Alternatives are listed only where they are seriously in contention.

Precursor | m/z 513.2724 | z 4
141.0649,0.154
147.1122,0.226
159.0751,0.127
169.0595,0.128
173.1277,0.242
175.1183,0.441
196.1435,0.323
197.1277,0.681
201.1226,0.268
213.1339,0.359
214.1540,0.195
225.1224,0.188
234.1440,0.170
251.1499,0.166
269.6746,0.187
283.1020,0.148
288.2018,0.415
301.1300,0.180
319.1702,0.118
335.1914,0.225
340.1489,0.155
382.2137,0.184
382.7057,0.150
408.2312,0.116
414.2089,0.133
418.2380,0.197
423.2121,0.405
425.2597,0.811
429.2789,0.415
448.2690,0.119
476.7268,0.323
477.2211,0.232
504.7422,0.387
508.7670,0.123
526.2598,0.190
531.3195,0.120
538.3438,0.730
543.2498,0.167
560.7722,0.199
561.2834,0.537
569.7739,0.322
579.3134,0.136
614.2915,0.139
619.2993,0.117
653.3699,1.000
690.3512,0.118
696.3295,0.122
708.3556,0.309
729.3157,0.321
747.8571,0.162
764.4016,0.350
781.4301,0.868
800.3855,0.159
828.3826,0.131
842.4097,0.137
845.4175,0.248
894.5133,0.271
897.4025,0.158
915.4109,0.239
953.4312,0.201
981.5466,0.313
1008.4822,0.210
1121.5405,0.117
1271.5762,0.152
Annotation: 173.1277 (SL-28 internal) | 175.1183 (y(1)) | 201.1226 (SL internal) | 213.1339 (y(3)^2+) | 214.1540 (a(2)) | 225.1224 (b(2)-17) | 251.1499 (IH internal) | 269.6746 (y(4)^2+) | 288.2018 (y(2)) | 340.1489 (b(3)-17) | 382.2137 (y(6)-18^2+) | 382.7057 (y(6)-17^2+) | 408.2312 (y(3)-17) | 414.2089 (REQ internal) | 425.2597 (y(3)) | 476.7268 (b(8)-18^2+) | 477.2211 (b(8)-17^2+) | 508.7670 (precursor-18^4+) | 526.2598 (b(9)-18^2+) | 538.3438 (y(4)) | 543.2498 (EREQ internal) | 569.7739 (b(10)-18^2+) | 653.3699 (y(5)) | 690.3512 (b(12)-18^2+) | 696.3295 (b(6)-17) | 747.8571 (b(13)-18^2+) | 764.4016 (y(6)-17) | 781.4301 (y(6)) | 894.5133 (y(7)) | 953.4312 (b(8)-17) | 981.5466 (y(8))
Best hit: QLDAEREQVSLQDIHLR (prob. 99%)
Cleavages seen: 8 of 16 | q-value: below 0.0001 | Source protein: Wiskott-Aldrich syndrome protein family member (MEDL_65504, A0A8S3VA01) | Residues: 61-77 | Neutral mass: 2049.060 Da | Order not fixed by the main ion series: Q1-V9
Further peaks fit a co-eluting peptide: EGNDLYHEMITSK (3+, m/z 512.91): 147.1122 (y(1)) | 234.1440 (y(2)) | 335.1914 (y(3)) | 579.3134 (y(5)) | 708.3556 (y(6)) | 845.4175 (y(7)) | 1008.4822 (y(8))

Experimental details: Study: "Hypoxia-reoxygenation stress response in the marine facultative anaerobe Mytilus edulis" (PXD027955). The sample was taken from Mytilus edulis. Sample conditions: material: digestive gland mitochondria; extract: phosphoprotein enrichment; treatment: hypoxia-reoxygenation (10 min anoxia, 15 min reoxygenation). Proteins were cut into peptides with trypsin. Tandem mass spectra were obtained on Q Exactive.